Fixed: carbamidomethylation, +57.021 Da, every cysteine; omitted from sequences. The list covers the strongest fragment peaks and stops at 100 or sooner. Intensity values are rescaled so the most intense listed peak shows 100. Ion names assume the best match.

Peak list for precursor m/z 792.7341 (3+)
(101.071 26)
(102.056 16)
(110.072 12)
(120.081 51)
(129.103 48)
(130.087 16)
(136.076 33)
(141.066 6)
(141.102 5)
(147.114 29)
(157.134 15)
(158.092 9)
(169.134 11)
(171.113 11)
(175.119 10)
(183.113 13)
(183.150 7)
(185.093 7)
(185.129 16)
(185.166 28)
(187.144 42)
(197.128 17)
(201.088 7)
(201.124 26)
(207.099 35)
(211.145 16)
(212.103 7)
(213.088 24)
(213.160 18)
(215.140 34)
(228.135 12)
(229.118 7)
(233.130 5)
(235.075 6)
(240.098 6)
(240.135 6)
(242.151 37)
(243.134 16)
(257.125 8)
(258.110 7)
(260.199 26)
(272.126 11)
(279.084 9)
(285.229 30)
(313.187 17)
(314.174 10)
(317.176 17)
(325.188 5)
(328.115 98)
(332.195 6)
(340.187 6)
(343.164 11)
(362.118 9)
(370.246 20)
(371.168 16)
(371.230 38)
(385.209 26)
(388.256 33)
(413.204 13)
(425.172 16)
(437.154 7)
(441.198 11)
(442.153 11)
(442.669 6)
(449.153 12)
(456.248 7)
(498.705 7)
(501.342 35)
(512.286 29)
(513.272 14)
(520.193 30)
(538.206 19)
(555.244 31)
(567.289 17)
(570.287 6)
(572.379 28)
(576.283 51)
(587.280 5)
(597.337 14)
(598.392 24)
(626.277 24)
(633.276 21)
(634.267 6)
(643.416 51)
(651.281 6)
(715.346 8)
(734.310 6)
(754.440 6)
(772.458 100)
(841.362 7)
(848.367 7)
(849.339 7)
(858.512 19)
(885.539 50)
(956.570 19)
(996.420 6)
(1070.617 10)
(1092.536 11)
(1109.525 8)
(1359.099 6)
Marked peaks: 147.114: y1, 260.199: y2, 388.256: y3, 501.342: y4, 572.379: y5, 643.416: y6, 772.458: y7, 885.539: y8, 956.570: y9, 1070.617: y10, 437.154: b4, 538.206: b5, 651.281: b6, 129.103: y1-H2O, 130.087: y1-NH3, 370.246: y3-H2O, 371.230: y3-NH3, 754.440: y7-H2O, 141.066: b2-H2O, 520.193: b5-H2O, 633.276: b6-H2O, 734.310: b7-H2O, 848.367: b8-H2O, 849.339: b8-NH3, 272.126: EAA internal, 313.187: ALQ internal, 314.174: AIE internal, 328.115: PDD internal, 343.164: DLN internal, 385.209: AIEA internal, 441.198: PDDL internal, 555.244: PDDLN internal, 626.277: PDDLNA internal, 101.071: imm Q, 102.056: imm E
Match: ASMM[Oxidation]TITNPDDLNAIEAALQLK (confidence 65%); alternatively ASM[Oxidation]MTITNPDDLNAIEAALQLK (confidence 30%)
Same sequence; the site is what is uncertain.
Protein match: Electron transfer flavoprotein alpha/beta-subunit N-terminal domain-containing protein (HMPREF9195_00089, A0AA87NU80)
Location: 28-49

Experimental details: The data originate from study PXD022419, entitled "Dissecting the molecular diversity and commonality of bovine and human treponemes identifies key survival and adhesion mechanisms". Enzyme: trypsin. The data come from Q Exactive.